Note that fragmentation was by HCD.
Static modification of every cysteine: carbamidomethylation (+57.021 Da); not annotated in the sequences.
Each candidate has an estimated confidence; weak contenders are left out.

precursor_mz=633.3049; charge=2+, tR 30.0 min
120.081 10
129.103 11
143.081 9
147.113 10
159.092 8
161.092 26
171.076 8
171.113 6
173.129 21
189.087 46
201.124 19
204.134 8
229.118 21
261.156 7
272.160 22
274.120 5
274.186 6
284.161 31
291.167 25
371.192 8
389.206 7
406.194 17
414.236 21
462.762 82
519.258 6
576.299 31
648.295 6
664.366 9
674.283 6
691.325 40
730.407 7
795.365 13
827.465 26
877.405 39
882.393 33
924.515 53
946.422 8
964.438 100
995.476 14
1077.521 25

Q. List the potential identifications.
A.
1) TSISWDGLDSGK (0.99)

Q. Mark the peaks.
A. {"y1-H2O": 129.10, "y1": 147.11, "immonium W": 159.09, "a2": 161.09, "b2-H2O": 171.08, "internal-GL": 171.11, "internal-SI-CO": 173.13, "b2": 189.09, "internal-SI": 201.12, "y2": 204.13, "internal-SW": 274.12, "b3-H2O": 284.16, "y3": 291.17, "b4-H2O": 371.19, "b4": 389.21, "y4": 406.19, "y6": 576.30, "y7": 691.33, "y8": 877.41, "y9-H2O": 946.42, "y9": 964.44, "y10": 1077.52}
Probable co-eluting peptide: IDIPPGAVLENK, 2+, precursor 633.36. Ions: b2 229.12, y2 261.16, b7 664.37, y7 730.41, y8 827.47, y9 924.52